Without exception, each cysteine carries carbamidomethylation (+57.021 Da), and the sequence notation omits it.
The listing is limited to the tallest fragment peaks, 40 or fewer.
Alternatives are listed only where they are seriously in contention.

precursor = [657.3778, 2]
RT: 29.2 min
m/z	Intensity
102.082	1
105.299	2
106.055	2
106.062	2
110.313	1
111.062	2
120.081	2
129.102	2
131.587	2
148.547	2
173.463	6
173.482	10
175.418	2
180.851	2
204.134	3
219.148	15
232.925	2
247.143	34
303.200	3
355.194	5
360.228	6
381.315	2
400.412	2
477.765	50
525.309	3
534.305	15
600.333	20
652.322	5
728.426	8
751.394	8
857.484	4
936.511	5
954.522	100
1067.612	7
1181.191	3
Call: VFIPEKPAEVGK (99%)
Formula: C62H100N14O17
Theoretical neutral mass: 1312.7391 Da
Explained intensity: 81%
Cleavages seen: 6 of 11
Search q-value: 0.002
Protein: ATP-dependent 6-phosphofructokinase (pfk1, B6JW37)
Position in protein: 407-418
Species: Schizosaccharomyces japonicus
Cleavage: one end was not made by the enzyme
Order not shown by the fragments: V1-F2, P4-E5, P7-E9, G11-K12
Fragment matches:
120.081: imm. F
129.102: y(1)-H2O
204.134: y(2)
219.148: a(2)
247.143: b(2)
303.200: y(3)
355.194: int(PEK)
360.228: b(3)
477.765: y(9)^2+
534.305: y(10)^2+
600.333: y(6)
728.426: y(7)
936.511: y(9)-H2O
954.522: y(9)
1067.612: y(10)

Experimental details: Taxonomy: Schizosaccharomyces japonicus. The sample: material: vegetative cells; genotype: Pab2-TurboID fusion; treatment: bait: Pab2-TurboID proximity labeling; extract: streptavidin enrichment of biotinylated proteins. Proteins were subjected to digestion with trypsin. Which instrument and fragmentation? Orbitrap Fusion and HCD.